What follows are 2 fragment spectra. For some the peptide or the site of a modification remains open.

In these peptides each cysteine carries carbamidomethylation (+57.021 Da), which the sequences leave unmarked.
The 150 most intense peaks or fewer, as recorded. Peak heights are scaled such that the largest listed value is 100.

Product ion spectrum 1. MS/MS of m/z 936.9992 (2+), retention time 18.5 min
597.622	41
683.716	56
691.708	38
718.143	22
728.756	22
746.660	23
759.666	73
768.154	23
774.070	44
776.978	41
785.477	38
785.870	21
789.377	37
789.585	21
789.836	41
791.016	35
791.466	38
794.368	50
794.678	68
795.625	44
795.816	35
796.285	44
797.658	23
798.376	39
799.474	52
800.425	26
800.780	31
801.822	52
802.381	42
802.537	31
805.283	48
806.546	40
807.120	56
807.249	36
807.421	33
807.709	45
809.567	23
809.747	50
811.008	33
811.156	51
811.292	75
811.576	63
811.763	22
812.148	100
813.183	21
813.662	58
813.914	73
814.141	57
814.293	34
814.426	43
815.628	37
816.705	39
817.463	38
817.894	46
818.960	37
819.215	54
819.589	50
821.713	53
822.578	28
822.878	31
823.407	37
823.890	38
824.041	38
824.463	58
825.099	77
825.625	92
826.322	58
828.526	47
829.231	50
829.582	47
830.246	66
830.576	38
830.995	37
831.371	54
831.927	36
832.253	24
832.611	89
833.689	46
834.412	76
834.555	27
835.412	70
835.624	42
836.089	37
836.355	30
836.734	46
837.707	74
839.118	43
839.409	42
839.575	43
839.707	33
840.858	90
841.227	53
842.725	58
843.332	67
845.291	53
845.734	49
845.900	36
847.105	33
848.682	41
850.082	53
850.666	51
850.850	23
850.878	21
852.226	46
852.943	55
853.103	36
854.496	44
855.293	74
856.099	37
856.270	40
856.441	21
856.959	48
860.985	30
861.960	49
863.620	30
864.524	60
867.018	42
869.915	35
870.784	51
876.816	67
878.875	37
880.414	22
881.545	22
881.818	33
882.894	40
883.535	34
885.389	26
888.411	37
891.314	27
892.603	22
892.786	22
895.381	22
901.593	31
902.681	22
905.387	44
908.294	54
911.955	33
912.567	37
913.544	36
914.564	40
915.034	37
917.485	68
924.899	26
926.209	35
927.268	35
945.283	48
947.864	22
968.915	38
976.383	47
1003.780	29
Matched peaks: no ion series assigned
Call: unassigned

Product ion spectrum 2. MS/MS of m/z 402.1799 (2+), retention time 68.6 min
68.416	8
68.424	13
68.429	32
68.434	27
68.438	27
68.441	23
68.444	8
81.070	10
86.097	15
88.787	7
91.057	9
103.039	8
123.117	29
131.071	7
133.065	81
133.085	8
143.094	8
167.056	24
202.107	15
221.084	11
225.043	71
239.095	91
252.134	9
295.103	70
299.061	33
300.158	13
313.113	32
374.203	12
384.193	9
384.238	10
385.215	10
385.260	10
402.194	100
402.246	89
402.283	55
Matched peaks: no ion series assigned
Call: none found

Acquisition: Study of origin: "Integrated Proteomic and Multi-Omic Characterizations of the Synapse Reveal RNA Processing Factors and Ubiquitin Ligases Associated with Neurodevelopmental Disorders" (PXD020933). The study covers Homo sapiens and Mus musculus. The study maps the composition of the excitatory synapse by proteomics of postsynaptic density (PSD) preparations from human iPSC-derived induced neurons and third-trimester fetal human cortex. It also maps the interactors of the neurodevelopmental disorder proteins CUL3 and DDX3X by immunoprecipitation from adult mouse cortex, with IgG as control. The proteins underwent trypsin digestion. Instrument = Q Exactive; fragmentation = HCD.